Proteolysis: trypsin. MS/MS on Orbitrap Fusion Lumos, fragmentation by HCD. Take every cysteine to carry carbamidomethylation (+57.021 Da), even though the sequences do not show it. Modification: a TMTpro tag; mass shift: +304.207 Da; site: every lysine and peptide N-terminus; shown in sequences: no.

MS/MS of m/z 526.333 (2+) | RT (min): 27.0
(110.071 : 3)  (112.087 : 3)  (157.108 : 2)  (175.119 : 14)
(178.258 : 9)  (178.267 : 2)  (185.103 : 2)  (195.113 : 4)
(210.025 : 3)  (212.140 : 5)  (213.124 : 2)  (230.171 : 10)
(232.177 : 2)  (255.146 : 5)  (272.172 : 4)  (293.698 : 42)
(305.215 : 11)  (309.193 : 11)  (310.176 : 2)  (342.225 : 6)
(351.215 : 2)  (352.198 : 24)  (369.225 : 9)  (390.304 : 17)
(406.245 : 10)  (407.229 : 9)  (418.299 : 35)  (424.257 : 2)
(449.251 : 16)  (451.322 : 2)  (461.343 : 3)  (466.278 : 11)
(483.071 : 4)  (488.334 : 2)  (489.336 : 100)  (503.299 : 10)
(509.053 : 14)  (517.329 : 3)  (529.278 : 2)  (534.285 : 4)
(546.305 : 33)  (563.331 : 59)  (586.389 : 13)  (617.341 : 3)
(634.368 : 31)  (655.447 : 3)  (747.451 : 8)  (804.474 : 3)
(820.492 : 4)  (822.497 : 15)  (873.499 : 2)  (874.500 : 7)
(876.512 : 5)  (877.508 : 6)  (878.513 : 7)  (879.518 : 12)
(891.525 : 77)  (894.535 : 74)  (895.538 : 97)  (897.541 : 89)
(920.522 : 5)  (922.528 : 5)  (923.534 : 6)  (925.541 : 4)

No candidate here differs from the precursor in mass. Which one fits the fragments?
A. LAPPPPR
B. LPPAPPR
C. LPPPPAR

Best fit: A

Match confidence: confident, 99%
Labelled peaks:
* 489.336 = b2
* 563.331 = y5
* 418.299 = b1
* 546.305 = y5-NH3
* 634.368 = y6
* 352.198 = y3-NH3
* 390.304 = a1
* 449.251 = y4-NH3
* 175.119 = y1
* 586.389 = b3
* 305.215 = tag ion
* 466.278 = y4
* 369.225 = y3
* 255.146 = y2-NH3
* 272.172 = y2
* 112.087 = immonium R-NH3
* 461.343 = a2
* 517.329 = precursor-H2O^2
* 617.341 = y6-NH3
* 351.215 = y3-H2O
* 157.108 = y1-H2O